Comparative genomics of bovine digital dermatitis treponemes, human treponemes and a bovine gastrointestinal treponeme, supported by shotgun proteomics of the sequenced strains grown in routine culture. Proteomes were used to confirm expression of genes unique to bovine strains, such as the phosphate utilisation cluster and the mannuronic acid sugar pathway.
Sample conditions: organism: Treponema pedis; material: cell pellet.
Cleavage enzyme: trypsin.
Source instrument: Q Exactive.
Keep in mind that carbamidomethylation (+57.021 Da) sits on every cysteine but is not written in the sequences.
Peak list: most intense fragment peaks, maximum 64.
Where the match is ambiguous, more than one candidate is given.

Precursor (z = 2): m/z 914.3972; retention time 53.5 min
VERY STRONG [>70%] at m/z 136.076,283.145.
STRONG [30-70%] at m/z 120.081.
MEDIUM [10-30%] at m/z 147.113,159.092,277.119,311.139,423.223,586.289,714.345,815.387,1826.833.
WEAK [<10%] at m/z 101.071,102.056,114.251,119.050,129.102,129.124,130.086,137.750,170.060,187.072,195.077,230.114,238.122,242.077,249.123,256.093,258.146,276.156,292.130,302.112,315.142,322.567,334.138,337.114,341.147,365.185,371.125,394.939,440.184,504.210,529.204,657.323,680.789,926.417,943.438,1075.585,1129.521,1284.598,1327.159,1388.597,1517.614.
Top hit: YFEGSDWQTGAYFEK [0.99]
Precursor error: +0.6 ppm
Explained intensity: 90%
Bonds covered: 11 of 14
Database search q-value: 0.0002
Measured neutral mass: 1826.780 Da
Order taken from the database: Y1-F2, G4-D6
Marked peaks:
  101.071 Q immonium
  102.056 E immonium
  120.081 F immonium
  129.102 y1-H2O
  130.086 y1-NH3
  136.076 Y immonium
  147.113 y1
  159.092 W immonium
  187.072 int(EG)
  230.114 int(QT)
  249.123 int(FE-CO)
  258.146 y2-H2O
  276.156 y2
  277.119 int(FE)
  283.145 a2
  292.130 int(GAY)
  302.112 int(DW)
  311.139 b2
  315.142 int(WQ)
  334.138 int(FEG)
  423.223 y3
  440.184 b3
  586.289 y4
  657.323 y5
  714.345 y6
  815.387 y7
  926.417 y8-NH3
  943.438 y8
  1129.521 y9
  1388.597 y12